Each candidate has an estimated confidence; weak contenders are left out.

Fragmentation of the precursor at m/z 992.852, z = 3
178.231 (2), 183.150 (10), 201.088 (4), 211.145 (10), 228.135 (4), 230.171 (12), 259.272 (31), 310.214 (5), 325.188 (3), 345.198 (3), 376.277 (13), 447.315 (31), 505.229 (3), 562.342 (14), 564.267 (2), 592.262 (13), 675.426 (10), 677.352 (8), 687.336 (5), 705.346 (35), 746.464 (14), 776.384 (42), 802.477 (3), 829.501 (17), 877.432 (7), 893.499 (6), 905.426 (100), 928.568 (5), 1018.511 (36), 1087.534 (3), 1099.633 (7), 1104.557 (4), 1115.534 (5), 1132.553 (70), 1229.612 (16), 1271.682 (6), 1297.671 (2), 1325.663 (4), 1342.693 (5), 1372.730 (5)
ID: (+229.16)-DC(+57.02)SIAEINPLVVTGDGNVM(+15.99)ALDAK(+229.16)
Certainty: 99%
Next best: n/a
Formula: C121[13C]8H216N30[15N]2O43S2 | Theoretical neutral mass: 2975.5350 Da | Intensity explained: 93% | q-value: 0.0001 | Species: Bacillus subtilis | Observed mass: 2975.534 Da | Residues whose order the peaks leave open: V11-V18
Peak identities: 183.150 -> internal PL-CO, 201.088 -> internal AE, 211.145 -> internal PL, 228.135 -> internal IN, 230.171 -> tag ion, 310.214 -> internal PLV, 325.188 -> internal INP, 345.198 -> b1, 376.277 -> y1, 447.315 -> y2, 505.229 -> b2, 562.342 -> y3, 564.267 -> a3, 592.262 -> b3, 675.426 -> y4, 677.352 -> a4, 687.336 -> b4-H2O, 705.346 -> b4, 746.464 -> y5, 776.384 -> b5, 829.501 -> y6-CH4SO, 877.432 -> a6, 893.499 -> y6, 905.426 -> b6, 928.568 -> y7-CH4SO, 1018.511 -> b7, 1099.633 -> y9-CH4SO, 1104.557 -> a8, 1115.534 -> b8-NH3, 1132.553 -> b8, 1229.612 -> b9, 1271.682 -> y11-CH4SO, 1325.663 -> b10-NH3, 1342.693 -> b10, 1372.730 -> y12-CH4SO

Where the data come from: The biological source of the sample is Bacillus subtilis PY79. Sample details: strain: PY79; material: mature spores; extract: high pH reversed-phase peptide fraction; fraction: 3. Proteins were digested with trypsin. The instrument in this experiment was Orbitrap Fusion.